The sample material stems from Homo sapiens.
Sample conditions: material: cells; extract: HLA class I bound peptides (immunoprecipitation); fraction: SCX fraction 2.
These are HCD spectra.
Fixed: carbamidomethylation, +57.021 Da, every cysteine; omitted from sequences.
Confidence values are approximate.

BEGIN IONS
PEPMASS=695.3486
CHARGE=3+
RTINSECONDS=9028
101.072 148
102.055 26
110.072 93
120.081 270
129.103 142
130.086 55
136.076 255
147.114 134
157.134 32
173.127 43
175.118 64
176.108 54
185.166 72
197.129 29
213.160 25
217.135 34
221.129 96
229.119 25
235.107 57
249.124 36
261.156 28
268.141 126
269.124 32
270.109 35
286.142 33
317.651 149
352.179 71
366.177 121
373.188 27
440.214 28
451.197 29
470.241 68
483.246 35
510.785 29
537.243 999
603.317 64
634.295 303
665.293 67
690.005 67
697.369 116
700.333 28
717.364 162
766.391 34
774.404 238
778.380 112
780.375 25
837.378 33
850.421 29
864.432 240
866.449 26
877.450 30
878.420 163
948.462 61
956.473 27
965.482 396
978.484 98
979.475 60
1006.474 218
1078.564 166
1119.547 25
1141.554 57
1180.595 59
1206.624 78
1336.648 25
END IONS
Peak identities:
ion	m/z
y1 +K	147.114
y2 +N	261.156
y5 +GRE	603.317
y6 +N	717.364
y7 +F	864.432
y8 +T	965.482
y8++	483.246
y9 +I	1078.564
y10 +Q	1206.624
y13++ +PPF	774.404
b2 +(-17.03)-QR	268.141
b5 +PGD	537.243
b5++	269.124
b6 +P	634.295
b6++	317.651
b7++ +P	366.177
b8 +F	878.420
b9 +Q	1006.474
y1-H2O	129.103
y1-NH3	130.086
y6-NH3	700.333
y8-NH3	948.462
y17-NH3++	978.484
a8	850.421
int(TF-CO)	221.129
int(TF)	249.124
int(PGD)	270.109
int(PFQ)	373.188
int(PPFQ)	470.241
Q immonium	101.072
E immonium	102.055
F immonium	120.081
Putative peptide: (-17.03)-QRPGDPPFQITFNGRENK (0.99)
Calculated mass: 2083.0235 Da; Explained intensity: 73%; From protein: Prolyl endopeptidase FAP (FAP, Q12884); Protein positions: 174-191; Observed mass: 2083.024 Da; Order taken from the database: Q1-R2, P3-D5, G14-E16